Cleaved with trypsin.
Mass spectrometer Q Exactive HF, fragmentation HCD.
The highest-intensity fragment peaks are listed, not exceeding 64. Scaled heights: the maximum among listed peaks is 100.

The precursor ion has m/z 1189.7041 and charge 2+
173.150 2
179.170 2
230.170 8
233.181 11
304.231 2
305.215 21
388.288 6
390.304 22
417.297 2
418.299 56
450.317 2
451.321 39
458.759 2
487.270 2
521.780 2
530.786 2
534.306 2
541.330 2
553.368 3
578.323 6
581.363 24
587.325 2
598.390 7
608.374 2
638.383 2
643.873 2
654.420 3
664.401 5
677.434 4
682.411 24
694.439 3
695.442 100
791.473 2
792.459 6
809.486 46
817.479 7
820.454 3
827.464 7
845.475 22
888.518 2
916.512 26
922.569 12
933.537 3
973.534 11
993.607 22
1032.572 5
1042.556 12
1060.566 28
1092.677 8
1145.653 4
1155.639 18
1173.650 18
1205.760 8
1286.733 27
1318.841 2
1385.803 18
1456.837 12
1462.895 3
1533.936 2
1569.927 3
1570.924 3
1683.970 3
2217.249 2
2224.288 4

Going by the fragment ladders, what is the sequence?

Since the precursor at m/z 1189.7041 has charge 2+, its neutral mass is 2377.394 Da.

The y series goes from the C-terminus, and its starting value is water plus a proton (19.018):
y1 451.321: +432.303 = K(+304.21)
y2 598.390: +147.069 = F
y3 695.442: +97.052 = P
y4 809.486: +114.044 = N
y5 922.569: +113.083 = L/I
y6 993.607: +71.038 = A
y7 1092.677: +99.070 = V
y8 1205.760: +113.083 = L/I
y9 1318.841: +113.081 = L/I
y11 1462.895: +144.054 = a gap that could be G + S
y12 1533.936: +71.041 = A
How far from the last y ion to MH+? 844.46 = residues left unassigned

Start at 1.007 (a proton) and follow the b series from the N-terminus:
b1 418.299: +417.292 = L/I with the terminal +304.21
b2 581.363: +163.064 = Y
b3 682.411: +101.048 = T
b4 845.475: +163.064 = Y
b5 916.512: +71.037 = A
b6 973.534: +57.022 = G
b7 1060.566: +87.032 = S
b8 1173.650: +113.084 = L/I
b9 1286.733: +113.083 = L/I
b10 1385.803: +99.070 = V
b11 1456.837: +71.034 = A
b12 1569.927: +113.090 = L/I
b13 1683.970: +114.043 = N
Going from the last b ion to the whole peptide (MH+ minus water): 676.42 = residues left unassigned

The matched peptide reads [TMTpro]-IYTYAGSILVAINPFK[TMTpro] and has a calculated mass of 2377.391 Da. Telling L from I takes more than these masses.

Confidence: confident
Peak labels: 451.321 -> y1 | 598.390 -> y2 | 695.442 -> y3 | 809.486 -> y4 | 922.569 -> y5 | 993.607 -> y6 | 1092.677 -> y7 | 1205.760 -> y8 | 1318.841 -> y9 | 1462.895 -> y11 | 1533.936 -> y12 | 418.299 -> b1 | 581.363 -> b2 | 682.411 -> b3 | 845.475 -> b4 | 916.512 -> b5 | 973.534 -> b6 | 1060.566 -> b7 | 1173.650 -> b8 | 1286.733 -> b9 | 1385.803 -> b10 | 1456.837 -> b11 | 1569.927 -> b12 | 1683.970 -> b13 | 677.434 -> y3-H2O | 791.473 -> y4-H2O | 792.459 -> y4-NH3 | 694.439 -> y10-H2O²⁺ | 664.401 -> b3-H2O | 827.464 -> b4-H2O | 1042.556 -> b7-H2O | 1155.639 -> b8-H2O | 390.304 -> a1 | 553.368 -> a2 | 654.420 -> a3 | 817.479 -> a4 | 888.518 -> a5 | 1032.572 -> a7 | 1145.653 -> a8 | 305.215 -> tag ion | 1570.924 -> b12 isotope